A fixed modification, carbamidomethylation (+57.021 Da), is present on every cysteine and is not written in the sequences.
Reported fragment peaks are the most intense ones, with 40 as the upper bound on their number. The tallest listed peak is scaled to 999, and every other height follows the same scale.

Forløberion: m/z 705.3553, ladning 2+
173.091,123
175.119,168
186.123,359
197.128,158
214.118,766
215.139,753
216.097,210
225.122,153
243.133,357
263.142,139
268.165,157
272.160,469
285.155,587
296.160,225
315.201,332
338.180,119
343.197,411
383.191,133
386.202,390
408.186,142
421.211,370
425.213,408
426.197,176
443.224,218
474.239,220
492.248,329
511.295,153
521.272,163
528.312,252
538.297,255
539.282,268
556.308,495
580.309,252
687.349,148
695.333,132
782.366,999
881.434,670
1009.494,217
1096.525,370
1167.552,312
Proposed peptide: ELASQVSDELYR
Posterior probability: 90%
Modified residues: none; Chemical formula: C60H96N16O23; Theoretical neutral mass: 1408.6834 Da; Bond coverage: 9 of 11; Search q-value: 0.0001; Measured neutral mass: 1408.696 Da; Order taken from the database: E1-L2, E9-L10
Annotated peaks:
* 782.366 = y6
* 215.139 = a2
* 881.434 = y7
* 272.160 = int LAS
* 386.202 = int ASQV
* 1096.525 = y9
* 243.133 = b2
* 1167.552 = y10
* 580.309 = y4
* 296.160 = b3-H2O
* 1009.494 = y8
* 175.119 = y1
* 225.122 = b2-H2O
* 383.191 = b4-H2O
* 695.333 = y5
* 338.180 = y2

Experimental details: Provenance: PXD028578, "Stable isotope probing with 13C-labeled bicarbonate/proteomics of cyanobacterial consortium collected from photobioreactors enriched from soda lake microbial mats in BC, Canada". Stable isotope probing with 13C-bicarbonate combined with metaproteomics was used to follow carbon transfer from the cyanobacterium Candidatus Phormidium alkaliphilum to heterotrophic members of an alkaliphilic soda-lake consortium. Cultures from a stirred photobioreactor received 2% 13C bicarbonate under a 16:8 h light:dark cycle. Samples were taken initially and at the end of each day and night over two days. Sample conditions: organism: cyanobacterial consortium (Candidatus Phormidium alkaliphilum with heterotrophic bacteria); material: cell pellet; treatment: 13C-bicarbonate (2% 13C); setting: stirred photobioreactor, 16:8 h light:dark. The digestion used trypsin. The peptide ions were fragmented by HCD; the mass spectrometer was Q Exactive.